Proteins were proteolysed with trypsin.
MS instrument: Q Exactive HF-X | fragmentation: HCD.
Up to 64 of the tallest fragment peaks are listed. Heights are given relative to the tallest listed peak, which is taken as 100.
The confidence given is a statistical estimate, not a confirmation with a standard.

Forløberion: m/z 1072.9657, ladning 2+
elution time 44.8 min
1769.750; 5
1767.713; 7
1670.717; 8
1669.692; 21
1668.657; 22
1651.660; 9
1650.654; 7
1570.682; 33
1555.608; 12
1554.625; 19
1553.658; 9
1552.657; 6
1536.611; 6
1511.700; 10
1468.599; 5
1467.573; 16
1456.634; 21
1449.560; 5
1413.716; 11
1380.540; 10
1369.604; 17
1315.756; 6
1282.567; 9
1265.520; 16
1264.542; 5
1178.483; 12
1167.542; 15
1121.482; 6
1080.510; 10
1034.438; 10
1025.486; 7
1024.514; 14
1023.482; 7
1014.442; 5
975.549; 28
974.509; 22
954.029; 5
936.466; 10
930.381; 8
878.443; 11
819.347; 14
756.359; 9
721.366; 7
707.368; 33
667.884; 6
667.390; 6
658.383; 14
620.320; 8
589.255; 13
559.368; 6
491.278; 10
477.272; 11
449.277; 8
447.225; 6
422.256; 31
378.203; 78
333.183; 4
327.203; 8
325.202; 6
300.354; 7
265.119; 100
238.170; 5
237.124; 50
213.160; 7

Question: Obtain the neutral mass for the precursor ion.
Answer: The m/z less the proton mass (1.00728), all multiplied by 2, is 2143.917 Da.

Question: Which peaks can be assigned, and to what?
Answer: 238.170 is y2; 325.202 is y3; 422.256 is y4; 589.255 is y5; 819.347 is y7; 1034.438 is y9; 1121.482 is y10; 1178.483 is y11; 1265.520 is y12; 1380.540 is y13; 1467.573 is y14; 1554.625 is y15; 1668.657 is y16; 1767.713 is y17; 265.119 is b2; 378.203 is b3; 477.272 is b4; 491.278 is y5-H3PO4; 620.320 is y6-H3PO4; 721.366 is y7-H3PO4; 930.381 is y8-NH3; 936.466 is y9-H3PO4; 1023.482 is y10-H3PO4; 1080.510 is y11-H3PO4; 1167.542 is y12-H3PO4; 1282.567 is y13-H3PO4; 1369.604 is y14-H3PO4; 1449.560 is y14-H2O; 1456.634 is y15-H3PO4; 1536.611 is y15-H2O; 1570.682 is y16-H3PO4; 1650.654 is y16-H2O; 237.124 is a2; 449.277 is a4; 213.160 is LV internal; 327.203 is LVN internal; 1651.660 is y16-H2O iso1

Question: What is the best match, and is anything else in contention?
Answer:
* TYLVNSSDSGSSQTES[Phospho]PSSK[Label:2H(4)], probability 99%

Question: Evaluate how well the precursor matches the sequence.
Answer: The expected m/z is 1072.9621, making the error +3.4 ppm.

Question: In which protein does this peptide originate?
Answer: KATNB1-like protein 1 (KATNBL1, Q9H079), residues 120 to 139.

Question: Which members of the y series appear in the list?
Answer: y2, y3, y4, y5, y7, y9, y10, y11, y12, y13, y14, y15, y16 and y17.